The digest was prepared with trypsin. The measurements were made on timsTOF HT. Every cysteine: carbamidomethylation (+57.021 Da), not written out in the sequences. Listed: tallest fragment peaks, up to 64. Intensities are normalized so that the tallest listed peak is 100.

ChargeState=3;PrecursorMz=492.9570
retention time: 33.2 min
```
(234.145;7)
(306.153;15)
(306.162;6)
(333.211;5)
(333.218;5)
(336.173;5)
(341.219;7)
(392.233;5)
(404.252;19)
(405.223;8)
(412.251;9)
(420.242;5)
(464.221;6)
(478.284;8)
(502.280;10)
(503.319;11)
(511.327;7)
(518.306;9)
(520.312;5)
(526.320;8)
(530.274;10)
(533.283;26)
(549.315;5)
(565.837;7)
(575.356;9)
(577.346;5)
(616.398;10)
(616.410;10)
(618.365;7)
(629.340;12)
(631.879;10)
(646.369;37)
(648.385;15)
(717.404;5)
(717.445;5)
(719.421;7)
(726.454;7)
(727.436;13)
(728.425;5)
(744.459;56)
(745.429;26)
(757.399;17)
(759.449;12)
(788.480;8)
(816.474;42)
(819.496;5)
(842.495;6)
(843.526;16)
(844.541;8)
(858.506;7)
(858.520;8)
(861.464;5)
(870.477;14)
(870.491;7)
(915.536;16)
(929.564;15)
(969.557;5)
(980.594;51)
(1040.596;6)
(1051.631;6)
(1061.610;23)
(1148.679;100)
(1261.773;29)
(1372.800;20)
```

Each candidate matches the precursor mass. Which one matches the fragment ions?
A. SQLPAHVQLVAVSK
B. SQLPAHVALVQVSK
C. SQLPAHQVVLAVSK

A, SQLPAHVQLVAVSK.

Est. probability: 0.99
Assignments: 234.145 [y2], 333.211 [y3], 341.219 [internal VQL], 404.252 [y4], 405.223 [internal PAHV], 503.319 [y5], 526.320 [y10++], 533.283 [internal PAHVQ], 565.837 [y11-H2O++], 616.398 [y6], 646.369 [internal PAHVQL], 726.454 [y7-H2O], 727.436 [y7-NH3], 744.459 [y7], 843.526 [y8], 861.464 [b8], 980.594 [y9], 1051.631 [y10], 1148.679 [y11], 1261.773 [y12], 1372.800 [y13-NH3]